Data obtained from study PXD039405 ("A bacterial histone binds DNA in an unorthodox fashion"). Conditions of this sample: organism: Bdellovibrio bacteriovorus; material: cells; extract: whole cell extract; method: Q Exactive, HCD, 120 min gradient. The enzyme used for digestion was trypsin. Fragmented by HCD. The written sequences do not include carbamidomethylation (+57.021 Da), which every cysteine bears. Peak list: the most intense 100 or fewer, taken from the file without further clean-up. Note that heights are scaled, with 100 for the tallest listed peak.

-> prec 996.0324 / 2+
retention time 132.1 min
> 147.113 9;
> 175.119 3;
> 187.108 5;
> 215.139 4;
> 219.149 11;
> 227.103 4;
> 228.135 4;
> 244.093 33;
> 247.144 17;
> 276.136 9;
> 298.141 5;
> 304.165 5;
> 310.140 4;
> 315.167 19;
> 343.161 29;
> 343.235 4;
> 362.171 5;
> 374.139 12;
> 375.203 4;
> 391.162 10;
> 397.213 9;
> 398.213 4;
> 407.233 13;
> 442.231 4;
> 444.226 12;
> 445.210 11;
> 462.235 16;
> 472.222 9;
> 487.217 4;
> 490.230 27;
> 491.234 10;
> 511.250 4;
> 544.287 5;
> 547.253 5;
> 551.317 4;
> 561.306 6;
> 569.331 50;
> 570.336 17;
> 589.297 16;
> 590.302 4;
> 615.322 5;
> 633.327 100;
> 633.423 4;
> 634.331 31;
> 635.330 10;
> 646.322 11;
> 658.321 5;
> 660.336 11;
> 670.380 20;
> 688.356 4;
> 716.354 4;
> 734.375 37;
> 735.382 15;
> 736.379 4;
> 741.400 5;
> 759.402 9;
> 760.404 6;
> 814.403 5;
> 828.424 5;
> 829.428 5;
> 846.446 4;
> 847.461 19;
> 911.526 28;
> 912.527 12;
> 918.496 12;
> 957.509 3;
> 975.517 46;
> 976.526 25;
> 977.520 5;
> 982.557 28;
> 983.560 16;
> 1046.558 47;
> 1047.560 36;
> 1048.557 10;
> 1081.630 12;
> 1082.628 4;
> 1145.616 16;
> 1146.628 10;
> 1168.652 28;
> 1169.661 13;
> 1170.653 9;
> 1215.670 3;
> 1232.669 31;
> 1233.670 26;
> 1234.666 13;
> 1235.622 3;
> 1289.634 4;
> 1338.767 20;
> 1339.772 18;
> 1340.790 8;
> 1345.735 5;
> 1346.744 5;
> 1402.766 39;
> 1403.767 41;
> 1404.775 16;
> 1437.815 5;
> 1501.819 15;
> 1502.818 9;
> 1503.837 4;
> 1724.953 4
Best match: GADVFVGLSVAGALTPEM(ox)LK (prob. 0.99)
Modified residues: oxidation on M18
Precursor mass error: +2.9 ppm
Share of listed intensity explained: 87%
Cleavages seen: 15 of 19
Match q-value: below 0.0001
Measured neutral mass: 1990.050 Da
Annotation: y1 at 147.113; int(SV) at 187.108; int(LT) at 215.139; int(VF-CO) at 219.149; int(PE) at 227.103; int(VAG) at 228.135; b3 at 244.093; int(VF) at 247.144; int(FVG) at 304.165; a4 at 315.167; b4 at 343.161; y3-CH4SO at 343.235; int(DVF) at 362.171; int(PEM(ox)) at 374.139; y3 at 407.233; a5 at 462.235; b5-H2O at 472.222; b5 at 490.230; b5+i at 491.234; a6 at 561.306; y5-CH4SO at 569.331; y5-CH4SO+i at 570.336; b6 at 589.297; b6+i at 590.302; y5-H2O at 615.322; y5 at 633.327; y5+i at 634.331; y5+2i at 635.330; b7 at 646.322; y6-CH4SO at 670.380; y6 at 734.375; y6+i at 735.382; y6+2i at 736.379; b8-H2O at 741.400; b8 at 759.402; b8+i at 760.404; b9-H2O at 828.424; b9-H2O+i at 829.428; b9 at 846.446; y7 at 847.461; y9-CH4SO at 911.526; y9-CH4SO+i at 912.527; y8 at 918.496; y9-H2O at 957.509; y9 at 975.517; y9+i at 976.526; y10-CH4SO at 982.557; y10-CH4SO+i at 983.560; y10 at 1046.558; y10+i at 1047.560; y10+2i at 1048.557; y11-CH4SO at 1081.630; y11-CH4SO+i at 1082.628; y11 at 1145.616; y11+i at 1146.628; y12-CH4SO at 1168.652; y12-CH4SO+i at 1169.661; y12 at 1232.669; y12+i at 1233.670; y12+2i at 1234.666; y14-CH4SO at 1338.767; y14-CH4SO+i at 1339.772; y13 at 1345.735; y13+i at 1346.744; y14 at 1402.766; y14+i at 1403.767; y14+2i at 1404.775; y15 at 1501.819; y15+i at 1502.818